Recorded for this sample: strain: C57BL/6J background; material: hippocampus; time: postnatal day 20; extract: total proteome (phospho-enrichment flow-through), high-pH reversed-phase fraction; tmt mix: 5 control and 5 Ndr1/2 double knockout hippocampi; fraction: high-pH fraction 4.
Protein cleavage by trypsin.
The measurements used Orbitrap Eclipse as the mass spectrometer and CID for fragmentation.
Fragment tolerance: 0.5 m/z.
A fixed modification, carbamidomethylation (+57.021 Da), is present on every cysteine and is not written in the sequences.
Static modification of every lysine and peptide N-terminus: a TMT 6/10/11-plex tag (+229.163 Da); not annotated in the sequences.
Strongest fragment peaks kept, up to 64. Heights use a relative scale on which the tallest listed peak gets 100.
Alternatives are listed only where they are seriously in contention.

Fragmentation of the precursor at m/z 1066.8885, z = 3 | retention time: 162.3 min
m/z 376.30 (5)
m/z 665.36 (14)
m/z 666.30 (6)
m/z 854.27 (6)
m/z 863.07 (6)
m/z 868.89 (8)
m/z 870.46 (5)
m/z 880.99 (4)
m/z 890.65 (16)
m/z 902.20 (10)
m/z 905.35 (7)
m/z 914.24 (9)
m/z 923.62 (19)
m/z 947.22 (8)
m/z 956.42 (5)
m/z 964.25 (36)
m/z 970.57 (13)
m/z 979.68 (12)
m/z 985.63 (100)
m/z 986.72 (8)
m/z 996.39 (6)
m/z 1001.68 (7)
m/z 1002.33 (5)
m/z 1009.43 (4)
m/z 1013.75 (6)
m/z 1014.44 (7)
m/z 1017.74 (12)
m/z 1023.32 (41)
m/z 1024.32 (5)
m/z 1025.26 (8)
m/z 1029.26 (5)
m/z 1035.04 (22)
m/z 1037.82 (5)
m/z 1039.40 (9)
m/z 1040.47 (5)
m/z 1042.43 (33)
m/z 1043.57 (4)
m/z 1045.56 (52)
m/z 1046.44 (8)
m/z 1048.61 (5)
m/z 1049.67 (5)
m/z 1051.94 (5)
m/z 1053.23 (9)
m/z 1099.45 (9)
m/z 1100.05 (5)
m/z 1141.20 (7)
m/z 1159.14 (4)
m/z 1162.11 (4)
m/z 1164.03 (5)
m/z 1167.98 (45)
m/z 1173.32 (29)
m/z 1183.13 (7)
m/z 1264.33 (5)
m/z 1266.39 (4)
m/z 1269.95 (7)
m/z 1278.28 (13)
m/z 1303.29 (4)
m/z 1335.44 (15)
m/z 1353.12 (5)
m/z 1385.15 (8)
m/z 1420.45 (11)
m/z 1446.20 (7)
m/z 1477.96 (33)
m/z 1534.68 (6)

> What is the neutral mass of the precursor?
3197.644 Da, from (m/z − 1.00728) × 3.

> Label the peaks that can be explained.
b_12++ at 870.46, b_20+++ at 890.65, b_13++ at 914.24, b_21+++ at 923.62, b_22+++ at 947.22, b_14++ at 970.57, b_23+++ at 985.63, y_9 at 1001.68, b_24+++ at 1023.32, b_15++ at 1035.04, b_16++ at 1099.45, b_17++ at 1173.32, b_19++ at 1278.28, b_20++ at 1335.44, b_22++ at 1420.45, b_23++ at 1477.96

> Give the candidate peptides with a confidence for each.
RTLRDIETFYNTSIEEM(ox)PLNVADLI (prob. 99%)

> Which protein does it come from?
Eukaryotic initiation factor 4A-I (Eif4a1, P60843), residues 382 to 406.

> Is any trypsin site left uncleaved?
Total missed: 2 (after R1 and R4).